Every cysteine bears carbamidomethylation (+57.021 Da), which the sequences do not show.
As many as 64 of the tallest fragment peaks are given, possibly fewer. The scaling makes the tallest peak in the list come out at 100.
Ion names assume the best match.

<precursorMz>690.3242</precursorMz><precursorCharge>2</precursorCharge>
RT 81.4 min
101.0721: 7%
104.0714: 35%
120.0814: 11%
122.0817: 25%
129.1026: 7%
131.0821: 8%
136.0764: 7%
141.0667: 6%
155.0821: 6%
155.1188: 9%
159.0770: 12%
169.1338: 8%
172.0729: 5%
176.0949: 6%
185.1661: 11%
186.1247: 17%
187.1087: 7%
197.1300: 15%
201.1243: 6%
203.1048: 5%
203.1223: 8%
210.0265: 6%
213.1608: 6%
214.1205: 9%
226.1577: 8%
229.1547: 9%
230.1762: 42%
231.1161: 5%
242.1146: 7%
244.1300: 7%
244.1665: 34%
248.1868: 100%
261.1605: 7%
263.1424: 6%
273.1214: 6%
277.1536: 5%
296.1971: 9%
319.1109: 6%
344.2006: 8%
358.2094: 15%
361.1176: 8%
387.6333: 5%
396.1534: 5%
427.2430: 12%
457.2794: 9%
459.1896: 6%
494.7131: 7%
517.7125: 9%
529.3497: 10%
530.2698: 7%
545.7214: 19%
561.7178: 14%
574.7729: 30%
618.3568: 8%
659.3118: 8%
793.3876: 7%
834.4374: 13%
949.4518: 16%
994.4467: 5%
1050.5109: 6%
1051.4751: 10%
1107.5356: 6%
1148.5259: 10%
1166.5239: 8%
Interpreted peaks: 244.17 = y2 +PK; 358.21 = y3 +N; 618.36 = y5 +FL; 834.44 = y7 +SE; 1050.51 = y9 +TD; 1107.54 = y10 +G; 159.08 = b2 +GT; 273.12 = b3 +N; 129.10 = y1-H2O; 226.16 = y2-H2O; 141.07 = b2-H2O; 131.08 = a2; 120.08 = imm(F)
Possible peptides:
- GTNGTDSEFLNPK, 0.99
Molecular formula: C58H90N16O23
Calculated monoisotopic mass: 1378.6365 Da
Mass error: -1.9 ppm
Intensity explained: 19%
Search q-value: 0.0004
Source protein: PsbP C-terminal domain-containing protein (AXG93_1823s1040, A0A176VY28)
Position in protein: 191-203
Protein's organism: Marchantia polymorpha
Measured neutral mass: 1378.634 Da

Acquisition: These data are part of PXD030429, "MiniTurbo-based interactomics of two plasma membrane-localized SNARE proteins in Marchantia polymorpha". Sample: Marchantia polymorpha. The proteins underwent trypsin digestion. The peptide ions were fragmented by HCD; the mass spectrometer was Q Exactive.